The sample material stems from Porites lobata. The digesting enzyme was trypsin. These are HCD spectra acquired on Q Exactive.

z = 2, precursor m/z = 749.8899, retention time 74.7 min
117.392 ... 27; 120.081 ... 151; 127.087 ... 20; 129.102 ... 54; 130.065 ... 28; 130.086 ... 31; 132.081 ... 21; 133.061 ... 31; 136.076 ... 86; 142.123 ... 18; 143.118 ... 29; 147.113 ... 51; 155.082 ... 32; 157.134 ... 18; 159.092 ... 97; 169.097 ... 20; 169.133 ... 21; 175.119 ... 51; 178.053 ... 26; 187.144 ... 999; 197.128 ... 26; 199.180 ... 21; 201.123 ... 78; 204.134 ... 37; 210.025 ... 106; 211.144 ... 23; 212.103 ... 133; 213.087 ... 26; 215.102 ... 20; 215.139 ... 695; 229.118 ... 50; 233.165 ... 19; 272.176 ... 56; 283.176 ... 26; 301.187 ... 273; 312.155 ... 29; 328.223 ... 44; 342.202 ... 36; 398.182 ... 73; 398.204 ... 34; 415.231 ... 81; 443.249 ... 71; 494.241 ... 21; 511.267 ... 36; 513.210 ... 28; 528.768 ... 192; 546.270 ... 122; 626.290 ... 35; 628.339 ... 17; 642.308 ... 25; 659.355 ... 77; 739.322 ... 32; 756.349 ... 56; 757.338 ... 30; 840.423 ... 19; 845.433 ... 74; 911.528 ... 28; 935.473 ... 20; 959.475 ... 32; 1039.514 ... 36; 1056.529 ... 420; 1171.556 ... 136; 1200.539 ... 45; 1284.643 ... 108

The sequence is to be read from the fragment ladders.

The uncharged mass of the precursor at m/z 749.8899 (2+) is 1497.765 Da.

y ions read from the C-terminal end; the starting point is water plus a proton (19.018):
y1 147.113: +128.095 = K
y2 204.134: +57.021 = G
y3 301.187: +97.053 = P
y4 415.231: +114.044 = N
y5 546.270: +131.039 = M
y6 659.355: +113.085 = L/I
y7 845.433: +186.078 = W
y8 959.475: +114.042 = N
y9 1056.529: +97.054 = P
y10 1171.556: +115.027 = D
y11 1284.643: +113.087 = L/I
Beyond the last y ion, up to the whole peptide (MH+): 214.13 = a gap, perhaps L/I + T

b ladder (N-terminus first), start = proton (1.007):
b2 215.139: +214.132 = a gap, perhaps L/I + T
b3 328.223: +113.084 = L/I
b4 443.249: +115.026 = D
b? 840.423: +397.174 = residues not identified by this step

What the steps support is <214.132>LDPNWLMNPGK; they leave the rest open. Any L could be I.

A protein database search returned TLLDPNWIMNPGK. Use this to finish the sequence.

214.132 Da is TL, whose residues add up to 214.132.
Calculated mass 1497.765 Da; observed 1497.765 Da.

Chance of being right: 0.99
Peak assignments: 127.09 int(PG-CO) | 129.10 y1-H2O | 130.09 y1-NH3 | 147.11 y1 | 155.08 int(PG) | 159.09 immonium W | 187.14 a2 | 197.13 b2-H2O | 201.12 int(LD-CO) | 204.13 y2 | 212.10 int(PN) | 213.09 int(DP) | 215.14 b2 | 229.12 int(LD) | 283.18 y3-H2O | 301.19 y3 | 328.22 b3 | 342.20 int(LLD) | 398.18 int(PNW) | 398.20 y4-NH3 | 415.23 y4 | 443.25 b4 | 511.27 int(PNWI) | 513.21 int(DPNW) | 528.77 y9^2 | 546.27 y5 | 642.31 int(PNWIM) | 659.36 y6 | 756.35 int(PNWIMN) | 840.42 b7 | 845.43 y7 | 959.48 y8 | 1056.53 y9 | 1171.56 y10 | 1284.64 y11